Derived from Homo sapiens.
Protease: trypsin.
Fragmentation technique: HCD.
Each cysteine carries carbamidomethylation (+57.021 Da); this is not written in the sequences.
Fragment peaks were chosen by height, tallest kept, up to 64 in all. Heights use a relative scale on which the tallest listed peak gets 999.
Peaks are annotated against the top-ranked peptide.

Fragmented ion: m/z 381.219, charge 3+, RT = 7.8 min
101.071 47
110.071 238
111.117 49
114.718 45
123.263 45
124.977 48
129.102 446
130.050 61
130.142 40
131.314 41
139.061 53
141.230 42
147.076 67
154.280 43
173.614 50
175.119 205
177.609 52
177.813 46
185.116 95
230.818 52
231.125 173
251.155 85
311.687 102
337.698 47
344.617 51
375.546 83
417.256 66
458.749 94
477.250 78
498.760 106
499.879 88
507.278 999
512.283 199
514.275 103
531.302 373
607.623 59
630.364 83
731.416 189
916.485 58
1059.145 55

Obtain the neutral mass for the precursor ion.
Applying (m/z − 1.00728) × 3 yields 1140.635 Da.

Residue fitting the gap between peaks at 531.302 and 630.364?
The gap amounts to 99.062; the matching residue is valine (V) at residue mass 99.068.

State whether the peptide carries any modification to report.
No, there is none to report.

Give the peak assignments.
101.071 → Imm-Q
175.119 → y1
375.546 → parent-NH3³⁺
417.256 → y3
458.749 → y8²⁺
498.760 → y9-NH3²⁺
507.278 → y9²⁺
512.283 → b5
514.275 → y4-NH3
531.302 → y4
630.364 → y5
731.416 → y6

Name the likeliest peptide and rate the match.
- KPGQTVNNKR (0.99)

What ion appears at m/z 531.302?
m/z: 531.302 | Ion: y4 | Description: the last 4 residues (NNKR), charge 1+

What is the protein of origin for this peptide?
Enhancer of polycomb homolog 2 (EPC2, Q52LR7), residues 547 to 556.